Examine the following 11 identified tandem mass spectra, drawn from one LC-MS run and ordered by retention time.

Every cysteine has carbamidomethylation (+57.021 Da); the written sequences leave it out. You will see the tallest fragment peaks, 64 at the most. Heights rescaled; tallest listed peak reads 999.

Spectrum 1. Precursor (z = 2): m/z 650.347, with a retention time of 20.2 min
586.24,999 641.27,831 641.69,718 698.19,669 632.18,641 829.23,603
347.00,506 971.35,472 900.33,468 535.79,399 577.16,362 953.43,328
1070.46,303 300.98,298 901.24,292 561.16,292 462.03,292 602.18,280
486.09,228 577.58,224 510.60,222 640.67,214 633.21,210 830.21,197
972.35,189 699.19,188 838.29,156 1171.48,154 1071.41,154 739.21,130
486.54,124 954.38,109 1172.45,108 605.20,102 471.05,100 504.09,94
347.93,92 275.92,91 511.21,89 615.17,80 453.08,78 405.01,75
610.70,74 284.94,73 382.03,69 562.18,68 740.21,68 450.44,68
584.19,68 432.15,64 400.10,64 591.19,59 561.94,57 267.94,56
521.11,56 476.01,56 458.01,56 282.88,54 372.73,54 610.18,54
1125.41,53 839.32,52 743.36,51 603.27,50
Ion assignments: 586.24 -> y11^2; 641.27 -> parent-H2O^2; 698.19 -> y6; 829.23 -> y7; 347.00 -> y3; 971.35 -> y9; 900.33 -> y8; 535.79 -> y10^2; 953.43 -> b9; 1070.46 -> y10; 300.98 -> a3; 901.24 -> y8+i; 561.16 -> y5; 462.03 -> y4; 602.18 -> b6; 486.09 -> y9^2; 830.21 -> y7+i; 972.35 -> y9+i; 699.19 -> y6+i; 838.29 -> b8; 1171.48 -> y11; 1071.41 -> y10+i; 739.21 -> b7; 954.38 -> b9+i; 1172.45 -> y11+i; 471.05 -> b5; 275.92 -> y2; 453.08 -> b5-H2O; 382.03 -> b4-H2O; 740.21 -> b7+i; 584.19 -> b6-H2O; 400.10 -> b4; 1125.41 -> b11; 839.32 -> b8+i; 603.27 -> b6+i
Leading candidate: KTVAAMHVDATR - 99%

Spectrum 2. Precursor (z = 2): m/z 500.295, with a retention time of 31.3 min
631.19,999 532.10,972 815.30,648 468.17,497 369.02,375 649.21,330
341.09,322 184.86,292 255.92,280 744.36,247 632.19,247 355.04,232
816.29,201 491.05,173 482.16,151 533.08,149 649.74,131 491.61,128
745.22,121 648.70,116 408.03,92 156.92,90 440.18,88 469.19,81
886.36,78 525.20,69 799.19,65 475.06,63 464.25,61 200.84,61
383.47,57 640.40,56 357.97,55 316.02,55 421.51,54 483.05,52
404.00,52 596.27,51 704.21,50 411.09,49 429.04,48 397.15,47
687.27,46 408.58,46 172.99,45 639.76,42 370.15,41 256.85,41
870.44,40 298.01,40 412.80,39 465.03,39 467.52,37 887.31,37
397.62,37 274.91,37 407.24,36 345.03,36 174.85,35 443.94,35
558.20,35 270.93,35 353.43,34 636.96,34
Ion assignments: 631.19 -> y7; 532.10 -> y6; 815.30 -> y9; 468.17 -> b5; 369.02 -> b4; 341.09 -> a4; 184.86 -> b2; 255.92 -> b3; 744.36 -> y8; 632.19 -> y7+i; 816.29 -> y9+i; 491.05 -> parent-H2O^2; 533.08 -> y6+i; 745.22 -> y8+i; 408.03 -> y9^2; 156.92 -> a2; 440.18 -> a5; 469.19 -> b5+i; 886.36 -> y10; 525.20 -> b6; 475.06 -> y5; 316.02 -> y7^2; 404.00 -> y4; 596.27 -> b7; 370.15 -> b4+i; 887.31 -> y10+i
Leading candidate: IAAIVGAEAGK - 99%

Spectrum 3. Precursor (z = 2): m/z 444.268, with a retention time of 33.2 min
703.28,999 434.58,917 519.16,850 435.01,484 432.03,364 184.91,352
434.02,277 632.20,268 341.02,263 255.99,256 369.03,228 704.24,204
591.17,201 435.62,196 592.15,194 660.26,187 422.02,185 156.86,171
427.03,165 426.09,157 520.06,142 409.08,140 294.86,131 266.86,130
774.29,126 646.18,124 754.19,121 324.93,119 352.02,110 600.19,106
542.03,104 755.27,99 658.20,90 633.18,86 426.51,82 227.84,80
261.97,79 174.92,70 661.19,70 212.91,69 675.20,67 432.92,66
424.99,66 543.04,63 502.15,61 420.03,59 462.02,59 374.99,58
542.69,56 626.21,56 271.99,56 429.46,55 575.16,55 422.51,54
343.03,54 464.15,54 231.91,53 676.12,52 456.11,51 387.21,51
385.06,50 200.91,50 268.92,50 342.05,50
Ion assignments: 703.28 -> y7; 519.16 -> y5; 435.01 -> parent-H2O^2; 432.03 -> y4; 184.91 -> b2; 632.20 -> y6; 255.99 -> b3; 369.03 -> b4; 704.24 -> y7+i; 156.86 -> y1-H2O or a2; 520.06 -> y5+i; 774.29 -> y8; 352.02 -> y7^2 or b4-NH3; 633.18 -> y6+i; 261.97 -> y2; 174.92 -> y1; 432.92 -> y4+i; 502.15 -> y5-NH3; 374.99 -> y3; 626.21 -> b7; 456.11 -> b5
Leading candidate: IAAISGISR - 99%

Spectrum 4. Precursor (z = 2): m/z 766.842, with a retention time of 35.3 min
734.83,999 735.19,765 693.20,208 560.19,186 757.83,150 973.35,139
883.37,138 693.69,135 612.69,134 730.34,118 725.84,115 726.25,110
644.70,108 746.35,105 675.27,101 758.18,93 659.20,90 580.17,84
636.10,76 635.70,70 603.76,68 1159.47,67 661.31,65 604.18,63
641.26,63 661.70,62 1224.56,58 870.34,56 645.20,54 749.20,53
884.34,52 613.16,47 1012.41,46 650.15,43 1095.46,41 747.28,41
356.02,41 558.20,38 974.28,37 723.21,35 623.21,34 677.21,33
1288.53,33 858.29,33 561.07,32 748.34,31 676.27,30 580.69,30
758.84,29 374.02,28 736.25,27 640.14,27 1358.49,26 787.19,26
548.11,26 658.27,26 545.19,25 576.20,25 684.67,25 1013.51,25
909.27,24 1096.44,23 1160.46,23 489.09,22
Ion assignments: 693.20 -> y12^2; 560.19 -> y5; 757.83 -> parent-H2O^2; 973.35 -> b8; 883.37 -> y8; 644.70 -> y11^2; 746.35 -> y7; 675.27 -> y6; 580.17 -> y10^2 or b10^2; 1159.47 -> y10; 884.34 -> y8+i; 1012.41 -> y9; 650.15 -> b5; 747.28 -> y7+i; 356.02 -> b3-H2O; 974.28 -> b8+i; 1288.53 -> y11; 858.29 -> b7; 561.07 -> y5+i; 676.27 -> y6+i; 1358.49 -> b12; 787.19 -> b6; 658.27 -> y6-NH3; 1013.51 -> y9+i; 1160.46 -> y10+i; 489.09 -> y4
Leading candidate: FPEM[+15.9949]EHADANSIR - 99%

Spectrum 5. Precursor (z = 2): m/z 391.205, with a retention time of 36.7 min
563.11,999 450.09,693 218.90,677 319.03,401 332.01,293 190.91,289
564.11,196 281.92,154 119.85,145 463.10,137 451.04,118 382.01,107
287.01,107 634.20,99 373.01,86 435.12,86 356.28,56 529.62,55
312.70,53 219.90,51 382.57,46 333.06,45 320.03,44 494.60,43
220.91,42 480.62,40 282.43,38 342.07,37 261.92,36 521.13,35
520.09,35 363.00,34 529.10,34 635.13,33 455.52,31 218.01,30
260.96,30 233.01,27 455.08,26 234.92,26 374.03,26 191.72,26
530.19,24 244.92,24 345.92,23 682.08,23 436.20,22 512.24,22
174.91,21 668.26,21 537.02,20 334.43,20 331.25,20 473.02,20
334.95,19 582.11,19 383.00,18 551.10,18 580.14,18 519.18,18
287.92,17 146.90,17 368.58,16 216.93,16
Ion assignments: 563.11 -> y5; 450.09 -> y4; 218.90 -> b2; 319.03 -> y3; 332.01 -> b3; 190.91 -> a2; 564.11 -> y5+i; 281.92 -> y5^2; 463.10 -> b4; 451.04 -> y4+i; 382.01 -> parent-H2O^2; 634.20 -> y6; 435.12 -> a4; 520.09 -> b5; 635.13 -> y6+i; 174.91 -> y1
Leading candidate: FAIMGSR - 99%

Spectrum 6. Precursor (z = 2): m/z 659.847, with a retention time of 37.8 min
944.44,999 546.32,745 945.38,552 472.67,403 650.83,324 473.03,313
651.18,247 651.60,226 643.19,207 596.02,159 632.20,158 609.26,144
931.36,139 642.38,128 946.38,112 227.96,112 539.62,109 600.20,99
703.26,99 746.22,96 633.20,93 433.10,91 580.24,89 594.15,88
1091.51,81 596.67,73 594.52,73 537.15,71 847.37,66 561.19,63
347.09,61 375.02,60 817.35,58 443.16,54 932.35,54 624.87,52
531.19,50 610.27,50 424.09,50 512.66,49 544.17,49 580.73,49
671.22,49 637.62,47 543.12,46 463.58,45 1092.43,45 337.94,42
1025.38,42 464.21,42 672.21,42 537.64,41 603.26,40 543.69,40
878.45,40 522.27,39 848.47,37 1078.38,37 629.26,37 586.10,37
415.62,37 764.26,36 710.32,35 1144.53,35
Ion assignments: 944.44 -> y8; 546.32 -> y9^2; 945.38 -> y8+i; 472.67 -> y8^2; 650.83 -> parent-H2O^2; 596.02 -> y10^2; 609.26 -> y5; 227.96 -> b3; 746.22 -> y6; 433.10 -> y3-H2O; 1091.51 -> y9; 847.37 -> y7; 347.09 -> a4; 375.02 -> b4; 610.27 -> y5+i; 1092.43 -> y9+i; 337.94 -> y2; 522.27 -> y4; 848.47 -> y7+i; 710.32 -> b7; 1144.53 -> b11
Leading candidate: GAVFPTHSALYR - 99%

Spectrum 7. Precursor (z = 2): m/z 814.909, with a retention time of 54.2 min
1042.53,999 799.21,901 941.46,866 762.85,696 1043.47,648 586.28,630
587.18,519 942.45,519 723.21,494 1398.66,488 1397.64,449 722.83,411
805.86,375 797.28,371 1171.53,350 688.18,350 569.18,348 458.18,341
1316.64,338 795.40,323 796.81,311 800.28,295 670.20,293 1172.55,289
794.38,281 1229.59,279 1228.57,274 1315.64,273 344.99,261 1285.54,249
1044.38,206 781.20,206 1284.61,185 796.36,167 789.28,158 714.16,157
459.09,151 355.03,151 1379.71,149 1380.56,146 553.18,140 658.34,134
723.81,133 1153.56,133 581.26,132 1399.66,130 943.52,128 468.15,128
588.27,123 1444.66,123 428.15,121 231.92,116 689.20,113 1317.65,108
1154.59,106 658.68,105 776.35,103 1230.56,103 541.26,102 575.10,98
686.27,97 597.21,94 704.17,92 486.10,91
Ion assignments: 1042.53 -> y9; 941.46 -> y8; 586.28 -> y5; 942.45 -> y8+i; 723.21 -> y13^2; 1398.66 -> b13+i; 1397.64 -> b13; 805.86 -> parent-H2O^2; 1171.53 -> y10; 688.18 -> b7; 569.18 -> b6-H2O; 458.18 -> b5 or y4; 795.40 -> y7-NH3; 670.20 -> b7-H2O; 1172.55 -> y10+i; 794.38 -> y7-H2O; 1228.57 -> y11; 1315.64 -> y12; 1284.61 -> b12; 796.36 -> y7-NH3+i; 789.28 -> a8; 1379.71 -> b13-H2O; 1380.56 -> b13-H2O+i; 658.34 -> y12^2; 1153.56 -> y10-H2O or b11-H2O; 1444.66 -> y13; 689.20 -> b7+i
Leading candidate: AIESGETEPEQLLGR - 99%

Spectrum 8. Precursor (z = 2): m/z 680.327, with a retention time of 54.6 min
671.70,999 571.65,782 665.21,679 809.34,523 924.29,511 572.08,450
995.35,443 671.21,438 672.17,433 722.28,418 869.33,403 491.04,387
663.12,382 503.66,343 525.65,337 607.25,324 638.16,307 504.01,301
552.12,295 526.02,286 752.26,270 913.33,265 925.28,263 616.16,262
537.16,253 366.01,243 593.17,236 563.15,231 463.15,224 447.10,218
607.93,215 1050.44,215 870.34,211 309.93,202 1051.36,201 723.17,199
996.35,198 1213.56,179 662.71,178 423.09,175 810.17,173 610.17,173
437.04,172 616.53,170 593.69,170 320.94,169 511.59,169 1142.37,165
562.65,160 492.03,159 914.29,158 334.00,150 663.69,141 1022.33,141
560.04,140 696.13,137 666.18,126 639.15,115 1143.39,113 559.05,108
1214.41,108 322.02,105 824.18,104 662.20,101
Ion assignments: 671.70 -> parent-H2O^2; 722.28 -> y5; 869.33 -> y6; 491.04 -> b4; 503.66 -> y7^2; 525.65 -> b8^2; 607.25 -> b9^2; 638.16 -> b5; 913.33 -> b7; 463.15 -> a4; 447.10 -> y3; 1050.44 -> b8; 870.34 -> y6+i; 723.17 -> y5+i; 1213.56 -> b9; 610.17 -> a5; 492.03 -> b4+i; 914.29 -> b7+i; 639.15 -> b5+i; 1214.41 -> b9+i
Leading candidate: [-17.0265]-QIEHFFQHYK - 98%

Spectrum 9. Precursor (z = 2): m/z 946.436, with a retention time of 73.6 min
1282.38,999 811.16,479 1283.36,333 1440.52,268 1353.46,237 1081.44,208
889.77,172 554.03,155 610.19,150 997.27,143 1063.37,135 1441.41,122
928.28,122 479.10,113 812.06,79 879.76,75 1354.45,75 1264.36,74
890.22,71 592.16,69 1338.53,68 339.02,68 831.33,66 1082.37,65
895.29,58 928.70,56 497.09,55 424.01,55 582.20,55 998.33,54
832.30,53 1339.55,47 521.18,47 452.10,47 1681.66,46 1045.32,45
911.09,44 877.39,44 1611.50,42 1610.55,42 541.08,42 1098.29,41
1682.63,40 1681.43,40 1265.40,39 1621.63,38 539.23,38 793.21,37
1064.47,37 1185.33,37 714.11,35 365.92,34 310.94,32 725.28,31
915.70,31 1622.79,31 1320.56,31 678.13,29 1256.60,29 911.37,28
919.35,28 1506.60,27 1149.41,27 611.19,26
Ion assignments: 1282.38 -> y11; 811.16 -> y7; 1283.36 -> y11+i; 1440.52 -> y13; 1353.46 -> y12; 1081.44 -> b11; 889.77 -> y17^2; 554.03 -> y5; 610.19 -> b7; 997.27 -> y8; 1063.37 -> b11-H2O; 1441.41 -> y13+i; 812.06 -> y7+i; 1354.45 -> y12+i; 1264.36 -> y11-H2O; 592.16 -> b7-H2O; 1338.53 -> b13; 339.02 -> b4; 1082.37 -> b11+i; 895.29 -> b10; 582.20 -> a7; 998.33 -> y8+i; 1339.55 -> b13+i; 521.18 -> b6-H2O; 452.10 -> b5; 1681.66 -> y16; 877.39 -> b10-H2O; 1611.50 -> y15+i; 1610.55 -> y15; 1098.29 -> y9; 1682.63 -> y16+i; 1265.40 -> y11-H2O+i; 1621.63 -> b16; 539.23 -> b6; 793.21 -> y7-H2O; 1064.47 -> b11-H2O+i; 1185.33 -> y10; 714.11 -> y6; 1622.79 -> b16+i; 1320.56 -> b13-H2O; 1506.60 -> b15; 611.19 -> b7+i
Leading candidate: LPAGLSAPSTWPCPADHD - 99%

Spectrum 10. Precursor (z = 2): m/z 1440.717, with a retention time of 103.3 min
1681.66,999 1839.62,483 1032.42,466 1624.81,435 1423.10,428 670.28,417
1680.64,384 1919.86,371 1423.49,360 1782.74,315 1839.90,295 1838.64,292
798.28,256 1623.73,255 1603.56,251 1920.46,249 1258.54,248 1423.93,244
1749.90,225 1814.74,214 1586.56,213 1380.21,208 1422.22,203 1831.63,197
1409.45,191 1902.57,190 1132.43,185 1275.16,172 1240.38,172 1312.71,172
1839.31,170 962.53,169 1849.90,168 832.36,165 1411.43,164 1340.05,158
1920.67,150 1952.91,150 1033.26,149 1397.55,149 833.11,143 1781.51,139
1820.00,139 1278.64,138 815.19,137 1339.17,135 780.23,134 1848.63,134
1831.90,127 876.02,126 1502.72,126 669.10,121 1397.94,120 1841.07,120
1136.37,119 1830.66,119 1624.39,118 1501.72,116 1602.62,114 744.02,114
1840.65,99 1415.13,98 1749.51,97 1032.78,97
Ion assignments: 1032.42 -> y9; 670.28 -> y6; 1680.64 -> y15; 1919.86 -> b18; 1838.64 -> y17; 798.28 -> y7; 1623.73 -> y14; 1240.38 -> b12-NH3; 832.36 -> b7; 1278.64 -> y11; 815.19 -> b7-NH3; 780.23 -> y7-H2O; 1848.63 -> b17; 1502.72 -> b14+i; 1830.66 -> b17-H2O; 1501.72 -> b14; 1602.62 -> b15; 1749.51 -> b16
Leading candidate: MAQMNQQPLGTGPFTFVAYQPDAVIR - 99%

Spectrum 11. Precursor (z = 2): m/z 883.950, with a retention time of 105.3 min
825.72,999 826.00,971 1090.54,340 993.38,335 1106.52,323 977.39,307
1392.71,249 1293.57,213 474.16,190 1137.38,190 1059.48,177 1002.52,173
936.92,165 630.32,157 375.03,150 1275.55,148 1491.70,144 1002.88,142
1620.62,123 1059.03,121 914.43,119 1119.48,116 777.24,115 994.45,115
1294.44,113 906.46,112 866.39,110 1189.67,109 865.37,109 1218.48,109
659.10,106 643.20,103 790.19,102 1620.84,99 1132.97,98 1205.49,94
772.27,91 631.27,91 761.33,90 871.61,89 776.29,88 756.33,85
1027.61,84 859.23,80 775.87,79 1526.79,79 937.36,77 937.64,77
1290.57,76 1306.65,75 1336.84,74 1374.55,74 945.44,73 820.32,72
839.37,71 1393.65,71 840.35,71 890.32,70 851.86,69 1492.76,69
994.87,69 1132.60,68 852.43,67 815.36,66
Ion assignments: 1090.54 -> y10; 977.39 -> y9; 1392.71 -> b13; 1293.57 -> b12; 474.16 -> y4; 1137.38 -> b10; 630.32 -> y6; 375.03 -> y3; 1275.55 -> b12-H2O; 1491.70 -> b14; 1620.62 -> b15; 1119.48 -> b10-H2O; 1294.44 -> b12+i; 1189.67 -> y11; 659.10 -> b6-H2O; 790.19 -> b7; 772.27 -> b7-H2O; 761.33 -> y7; 776.29 -> y14^2; 1290.57 -> y12; 1374.55 -> b13-H2O; 1393.65 -> b13+i; 890.32 -> y8; 1492.76 -> b14+i
Leading candidate: SEM[+15.9949]LTVLSEMGVVVEK - 95%

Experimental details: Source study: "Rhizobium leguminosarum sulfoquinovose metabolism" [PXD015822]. Organism of origin: Rhizobium cf. leguminosarum. The study examines how Rhizobium leguminosarum metabolises sulfoquinovose by comparing whole-cell proteomes of cultures grown with and without sulfoquinovose. Five biological replicates per growth condition were analysed by label-free quantification. The sample: material: whole cell lysate; treatment: sulfoquinovose. Digestion was done with trypsin. Spectra were acquired by CID fragmentation; the instrument was LTQ Orbitrap Elite. Fragment m/z values are accurate only to about 0.5.